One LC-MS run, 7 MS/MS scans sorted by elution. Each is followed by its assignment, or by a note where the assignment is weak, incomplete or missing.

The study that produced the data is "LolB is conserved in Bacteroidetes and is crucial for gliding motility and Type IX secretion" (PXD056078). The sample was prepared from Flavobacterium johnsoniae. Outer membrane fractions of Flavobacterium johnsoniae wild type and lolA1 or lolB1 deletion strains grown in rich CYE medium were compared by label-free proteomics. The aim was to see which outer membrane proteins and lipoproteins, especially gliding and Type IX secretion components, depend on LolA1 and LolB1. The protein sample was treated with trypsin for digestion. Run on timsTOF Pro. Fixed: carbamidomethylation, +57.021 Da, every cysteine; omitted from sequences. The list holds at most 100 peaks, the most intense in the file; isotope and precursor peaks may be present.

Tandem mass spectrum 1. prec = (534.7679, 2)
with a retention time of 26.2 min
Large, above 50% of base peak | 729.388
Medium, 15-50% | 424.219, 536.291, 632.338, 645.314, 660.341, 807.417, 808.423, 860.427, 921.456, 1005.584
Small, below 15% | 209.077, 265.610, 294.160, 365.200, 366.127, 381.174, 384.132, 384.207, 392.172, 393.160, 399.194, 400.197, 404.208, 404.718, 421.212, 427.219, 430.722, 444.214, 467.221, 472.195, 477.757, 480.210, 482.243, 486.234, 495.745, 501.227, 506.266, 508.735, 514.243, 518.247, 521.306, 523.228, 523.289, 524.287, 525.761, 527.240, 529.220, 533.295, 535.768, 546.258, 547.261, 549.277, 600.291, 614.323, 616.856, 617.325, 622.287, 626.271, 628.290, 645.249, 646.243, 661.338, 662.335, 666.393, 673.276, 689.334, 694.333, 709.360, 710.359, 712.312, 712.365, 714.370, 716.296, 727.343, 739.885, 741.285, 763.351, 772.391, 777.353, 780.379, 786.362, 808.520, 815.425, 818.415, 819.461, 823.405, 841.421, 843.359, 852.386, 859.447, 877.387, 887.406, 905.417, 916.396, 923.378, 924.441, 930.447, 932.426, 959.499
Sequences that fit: {"FNFHVYNK": "99%"}
Modifications: none
Error: +2.2 ppm
Observed mass: 1067.521 Da
Assigned peaks: 424.219: y3+; 523.289: y4+; 660.341: y5+; 807.417: y6+; 404.208: y6++; 921.456: y7+; 645.314: b5+; 506.266: y4-NH3+; 529.220: b4-NH3+; 628.290: b5-NH3+; 525.761: parent-H2O++; 400.197: HVY internal; 514.243: HVYN internal; 808.423: y6+ isotope

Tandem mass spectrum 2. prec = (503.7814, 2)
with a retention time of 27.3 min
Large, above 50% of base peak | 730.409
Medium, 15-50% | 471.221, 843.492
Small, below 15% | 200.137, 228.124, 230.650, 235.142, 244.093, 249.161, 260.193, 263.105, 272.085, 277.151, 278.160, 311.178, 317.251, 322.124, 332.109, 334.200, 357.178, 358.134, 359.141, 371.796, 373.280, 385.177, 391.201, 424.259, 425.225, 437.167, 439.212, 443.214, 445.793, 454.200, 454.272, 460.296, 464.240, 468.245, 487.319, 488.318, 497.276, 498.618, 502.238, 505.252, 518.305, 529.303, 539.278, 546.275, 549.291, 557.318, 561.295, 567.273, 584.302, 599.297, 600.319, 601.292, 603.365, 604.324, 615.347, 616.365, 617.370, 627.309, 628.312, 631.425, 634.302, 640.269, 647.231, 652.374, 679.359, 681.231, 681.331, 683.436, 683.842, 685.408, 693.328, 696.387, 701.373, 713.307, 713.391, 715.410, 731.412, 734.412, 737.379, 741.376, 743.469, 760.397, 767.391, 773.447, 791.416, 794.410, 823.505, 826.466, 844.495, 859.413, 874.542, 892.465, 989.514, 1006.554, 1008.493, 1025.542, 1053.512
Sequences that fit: {"YINENLIK": "99%"}
Modifications: none
Error: -1.2 ppm
Source protein: Aminopeptidase N (SAMN05444388_101383, A0A1M5GEV9)
Location: 441-448
Observed mass: 1005.548 Da
Assigned peaks: 260.193: y2+; 373.280: y3+; 487.319: y4+; 616.365: y5+; 730.409: y6+; 843.492: y7+; 277.151: b2+; 391.201: b3+; 713.391: y6-NH3+; 826.466: y7-NH3+; 249.161: a2+; 1006.554: parent+; 357.178: INE internal; 358.134: NEN internal; 471.221: INEN internal; 359.141: NEN internal isotope; 488.318: y4+ isotope; 617.370: y5+ isotope; 731.412: y6+ isotope; 844.495: y7+ isotope

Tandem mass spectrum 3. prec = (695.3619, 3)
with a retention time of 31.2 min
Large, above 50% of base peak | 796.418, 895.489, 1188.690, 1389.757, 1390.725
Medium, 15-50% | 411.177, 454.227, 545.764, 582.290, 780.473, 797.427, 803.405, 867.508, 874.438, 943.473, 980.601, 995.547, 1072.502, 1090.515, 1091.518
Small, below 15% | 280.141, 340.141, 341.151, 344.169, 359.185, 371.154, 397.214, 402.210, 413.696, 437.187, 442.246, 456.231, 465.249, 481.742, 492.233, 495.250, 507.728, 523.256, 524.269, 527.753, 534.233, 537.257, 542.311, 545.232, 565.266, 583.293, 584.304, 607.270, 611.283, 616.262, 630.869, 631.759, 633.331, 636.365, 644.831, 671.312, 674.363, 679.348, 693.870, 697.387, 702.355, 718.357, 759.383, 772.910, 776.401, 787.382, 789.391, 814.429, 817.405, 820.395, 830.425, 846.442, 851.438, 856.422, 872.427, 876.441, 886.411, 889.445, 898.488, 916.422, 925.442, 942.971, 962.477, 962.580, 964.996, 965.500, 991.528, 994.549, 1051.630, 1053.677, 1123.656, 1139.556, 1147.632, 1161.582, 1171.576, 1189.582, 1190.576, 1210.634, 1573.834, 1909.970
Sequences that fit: {"GVERPYTASEVVTLQGSYK": "99%"}
Modifications: none
Error: +2.5 ppm
Source protein: Isocitrate lyase (Fjoh_1739, A5FJ46)
Location: 23-41
Observed mass: 2083.064 Da
Assigned peaks: 397.214: y3+; 454.227: y4+; 582.290: y5+; 796.418: y7+; 895.489: y8+; 994.549: y9+; 1210.634: y11+; 442.246: b4+; 702.355: b6+; 803.405: b7+; 402.210: b7++; 874.438: b8+; 1090.515: b10+; 545.764: b10++; 1189.582: b11+; 644.831: b12++; 565.266: y5-NH3+; 1909.970: y17-H2O+; 856.422: b8-H2O+; 943.473: b9-H2O+; 1072.502: b10-H2O+; 537.257: b10-NH3++; 1171.576: b11-H2O+; 674.363: a6+; 846.442: a8+; 583.293: y5+ isotope; 797.427: y7+ isotope; 1091.518: b10+ isotope
Looks chimeric with: MAHAISPIANPLR, charge 2, m/z 695.88; its peaks: 524.269: b5+; 780.473: y7+; 867.508: y8+; 1051.630: y10+; 1188.690: y11+

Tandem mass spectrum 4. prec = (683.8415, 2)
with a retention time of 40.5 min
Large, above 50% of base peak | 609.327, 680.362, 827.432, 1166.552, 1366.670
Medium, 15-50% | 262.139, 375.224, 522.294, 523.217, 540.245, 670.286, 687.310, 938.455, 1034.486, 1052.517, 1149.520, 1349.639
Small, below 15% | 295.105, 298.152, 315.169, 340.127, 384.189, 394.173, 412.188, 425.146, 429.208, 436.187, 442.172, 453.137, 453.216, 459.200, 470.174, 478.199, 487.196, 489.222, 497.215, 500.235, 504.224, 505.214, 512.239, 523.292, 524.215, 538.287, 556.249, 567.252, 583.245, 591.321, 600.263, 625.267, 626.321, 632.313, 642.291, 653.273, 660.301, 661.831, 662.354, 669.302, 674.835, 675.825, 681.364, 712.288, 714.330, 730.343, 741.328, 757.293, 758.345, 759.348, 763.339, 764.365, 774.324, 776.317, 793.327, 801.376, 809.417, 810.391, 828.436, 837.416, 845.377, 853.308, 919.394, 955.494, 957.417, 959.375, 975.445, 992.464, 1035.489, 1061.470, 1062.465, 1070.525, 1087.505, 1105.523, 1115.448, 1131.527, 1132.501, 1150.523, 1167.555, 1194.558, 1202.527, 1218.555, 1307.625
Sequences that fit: {"LSNEFSNISEVK": "60%"}
Observed mass: 1365.668 Da
Assigned peaks: 375.224: y3+; 1052.517: y9+; 1166.552: y10+; 315.169: b3+; 992.464: b9+; 1149.520: y10-NH3+; 660.301: b6-H2O+; 774.324: b7-H2O+; 975.445: b9-NH3+; 674.835: parent-H2O++; 1366.670: parent+; 1150.523: y10-NH3+ isotope; 1167.555: y10+ isotope

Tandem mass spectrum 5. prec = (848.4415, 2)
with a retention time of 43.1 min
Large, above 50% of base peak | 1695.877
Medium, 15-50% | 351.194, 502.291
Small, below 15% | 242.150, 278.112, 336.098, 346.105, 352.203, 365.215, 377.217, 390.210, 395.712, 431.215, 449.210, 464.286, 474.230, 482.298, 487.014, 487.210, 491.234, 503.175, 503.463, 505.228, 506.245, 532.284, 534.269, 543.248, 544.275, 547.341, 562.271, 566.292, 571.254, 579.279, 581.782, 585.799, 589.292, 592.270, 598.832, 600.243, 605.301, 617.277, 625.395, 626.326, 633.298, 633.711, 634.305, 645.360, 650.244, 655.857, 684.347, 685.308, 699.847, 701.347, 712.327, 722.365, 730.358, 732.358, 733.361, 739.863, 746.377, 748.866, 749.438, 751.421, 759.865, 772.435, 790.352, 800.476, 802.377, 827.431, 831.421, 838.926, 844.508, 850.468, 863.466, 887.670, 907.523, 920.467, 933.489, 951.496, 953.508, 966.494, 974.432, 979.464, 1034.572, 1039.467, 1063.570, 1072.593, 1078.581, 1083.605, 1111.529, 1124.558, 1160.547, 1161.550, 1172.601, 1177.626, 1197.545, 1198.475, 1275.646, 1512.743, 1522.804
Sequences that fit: {"ALGYNNLSNGDLIGFK": "90%"}
Modifications: none
Error: +3.3 ppm
Source protein: Peptidase M56, BlaR1 (Fjoh_3210, A5FEY9)
Location: 565-580
Observed mass: 1694.868 Da
Assigned peaks: 464.286: y4+; 863.466: y8+; 1063.570: y10+; 532.284: y10++; 1177.626: y11+; 242.150: b3+; 633.298: b6+; 746.377: b7+; 605.301: a6+; 1695.877: parent+; 634.305: b6+ isotope

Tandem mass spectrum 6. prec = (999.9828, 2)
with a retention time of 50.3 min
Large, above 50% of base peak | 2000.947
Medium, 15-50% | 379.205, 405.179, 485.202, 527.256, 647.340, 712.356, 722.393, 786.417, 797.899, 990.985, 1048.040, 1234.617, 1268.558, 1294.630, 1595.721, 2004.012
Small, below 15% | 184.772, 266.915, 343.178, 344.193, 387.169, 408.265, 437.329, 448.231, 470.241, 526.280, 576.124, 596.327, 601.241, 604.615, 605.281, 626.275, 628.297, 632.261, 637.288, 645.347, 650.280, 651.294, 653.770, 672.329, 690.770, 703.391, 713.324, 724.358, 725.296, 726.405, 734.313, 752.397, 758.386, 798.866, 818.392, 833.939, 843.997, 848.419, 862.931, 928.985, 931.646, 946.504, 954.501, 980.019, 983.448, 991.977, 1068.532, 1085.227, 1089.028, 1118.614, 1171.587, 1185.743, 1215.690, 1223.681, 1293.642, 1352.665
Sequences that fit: {"QFEPFGPQNMTPVFMTK": "90%"}
Modifications: none
Error: +6.6 ppm
Source protein: Single-stranded-DNA-specific exonuclease RecJ (SAMN05444388_111111, A0A1M5TFJ1)
Location: 471-487
Observed mass: 1997.951 Da
Assigned peaks: 379.205: y3+; 526.280: y4+; 722.393: y6+; 1068.532: y9+; 1293.642: y11+; 797.899: y14++; 405.179: b3+; 387.169: b3-H2O+; 485.202: b4-NH3+; 990.985: parent-H2O++

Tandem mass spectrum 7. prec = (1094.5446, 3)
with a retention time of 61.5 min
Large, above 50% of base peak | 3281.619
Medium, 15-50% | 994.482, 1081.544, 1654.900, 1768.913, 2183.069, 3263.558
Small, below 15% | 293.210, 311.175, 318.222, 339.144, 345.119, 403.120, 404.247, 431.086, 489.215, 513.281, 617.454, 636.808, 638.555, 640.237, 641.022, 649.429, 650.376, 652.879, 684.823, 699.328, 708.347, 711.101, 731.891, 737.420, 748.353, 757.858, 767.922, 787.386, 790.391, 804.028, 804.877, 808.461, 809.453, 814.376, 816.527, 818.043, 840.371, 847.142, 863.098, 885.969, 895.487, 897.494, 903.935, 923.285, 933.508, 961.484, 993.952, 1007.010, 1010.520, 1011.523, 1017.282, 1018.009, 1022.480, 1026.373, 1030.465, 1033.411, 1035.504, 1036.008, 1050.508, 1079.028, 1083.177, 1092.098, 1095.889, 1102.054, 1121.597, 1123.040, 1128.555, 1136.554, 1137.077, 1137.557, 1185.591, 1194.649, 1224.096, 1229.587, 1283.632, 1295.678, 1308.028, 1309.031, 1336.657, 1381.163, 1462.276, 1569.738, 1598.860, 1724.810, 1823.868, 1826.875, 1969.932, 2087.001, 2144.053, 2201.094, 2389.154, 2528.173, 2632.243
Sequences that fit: {"DMNAGSVHTLIMSGVNPVYTLADSASFVSGLK": "90%"}
Modifications: none
Error: +0.4 ppm
Source protein: Quinol:cytochrome c oxidoreductase iron-sulfur protein (SAMN05444388_101280, A0A1M5G6W1)
Location: 395-426
Observed mass: 3280.612 Da
Assigned peaks: 404.247: y4+; 650.376: y6+; 737.420: y7+; 808.461: y8+; 895.487: y9+; 1010.520: y10+; 1081.544: y11+; 1194.649: y12+; 1295.678: y13+; 1654.900: y16+; 1768.913: y17+; 814.376: b16++; 1724.810: b17+; 1823.868: b18+; 2201.094: b21+; 1136.554: b22++; 2632.243: b26+; 748.353: b15-H2O++; 903.935: b18-NH3++; 1969.932: b19-NH3+; 1035.504: b20-H2O++; 2183.069: b21-H2O+; 2528.173: b25-NH3+; 1381.163: b27-H2O++; 3281.619: parent+; 1011.523: y10+ isotope; 1036.008: b20-H2O++ isotope